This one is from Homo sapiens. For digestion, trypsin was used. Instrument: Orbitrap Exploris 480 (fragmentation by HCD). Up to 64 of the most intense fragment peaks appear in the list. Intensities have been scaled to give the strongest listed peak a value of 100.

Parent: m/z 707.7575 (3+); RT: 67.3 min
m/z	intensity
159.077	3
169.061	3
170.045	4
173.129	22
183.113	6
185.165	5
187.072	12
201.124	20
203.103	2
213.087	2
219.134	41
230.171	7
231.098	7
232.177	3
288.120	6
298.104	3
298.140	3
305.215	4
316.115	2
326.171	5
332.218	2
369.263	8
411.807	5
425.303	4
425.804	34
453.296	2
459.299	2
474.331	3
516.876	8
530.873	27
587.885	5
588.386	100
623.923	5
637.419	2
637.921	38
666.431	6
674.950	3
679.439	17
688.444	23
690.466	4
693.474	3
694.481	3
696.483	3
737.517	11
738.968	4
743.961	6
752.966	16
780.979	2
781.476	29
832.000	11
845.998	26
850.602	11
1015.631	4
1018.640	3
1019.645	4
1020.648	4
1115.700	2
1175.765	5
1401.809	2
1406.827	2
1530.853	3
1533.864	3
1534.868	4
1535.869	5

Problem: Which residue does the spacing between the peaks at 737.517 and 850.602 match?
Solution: The spacing comes out at 113.085. That corresponds to leucine or isoleucine (L/I), residue mass 113.084.

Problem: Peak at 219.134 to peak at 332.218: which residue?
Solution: Gap 113.084: leucine or isoleucine (L/I), residue mass 113.084.

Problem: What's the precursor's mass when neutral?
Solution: 2120.251 Da, obtained as 3 × (m/z − 1.00728).

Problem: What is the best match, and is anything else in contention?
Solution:
* [TMTpro]-K[TMTpro]LPIDVTEGEVISL [99%]

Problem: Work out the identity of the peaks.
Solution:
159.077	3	EG-CO internal
169.061	3	EG-H2O internal
170.045	4	none
173.129	22	none
183.113	6	none
185.165	5	none
187.072	12	EG internal
201.124	20	y(2)-H2O
203.103	2	TE-CO internal
213.087	2	TE-H2O internal
219.134	41	y(2)
230.171	7	none
231.098	7	TE internal
232.177	3	none
288.120	6	TEG internal
298.104	3	EGE-H2O internal
298.140	3	none
305.215	4	tag ion
316.115	2	EGE internal
326.171	5	PID internal
332.218	2	y(3)
369.263	8	b(1)++
411.807	5	none
425.303	4	none
425.804	34	b(2)++
453.296	2	none
459.299	2	none
474.331	3	b(3)++
516.876	8	none
530.873	27	b(4)++
587.885	5	none
588.386	100	b(5)++
623.923	5	none
637.419	2	none
637.921	38	b(6)++
666.431	6	none
674.950	3	none
679.439	17	b(7)-H2O++
688.444	23	b(7)++
690.466	4	none
693.474	3	none
694.481	3	none
696.483	3	none
737.517	11	b(1)
738.968	4	none
743.961	6	b(8)-H2O++
752.966	16	b(8)++
780.979	2	none
781.476	29	b(9)++
832.000	11	none
845.998	26	b(10)++
850.602	11	b(2)
1015.631	4	none
1018.640	3	none
1019.645	4	none
1020.648	4	none
1115.700	2	none
1175.765	5	b(5)
1401.809	2	none
1406.827	2	none
1530.853	3	none
1533.864	3	none
1534.868	4	none
1535.869	5	none

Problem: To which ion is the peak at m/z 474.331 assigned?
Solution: For m/z 474.331, the assignment is b(3)++: the first 3 residues (KLP), charge 2+.

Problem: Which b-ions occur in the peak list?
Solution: b1, b2, b3, b4, b5, b6, b7, b8, b9 and b10.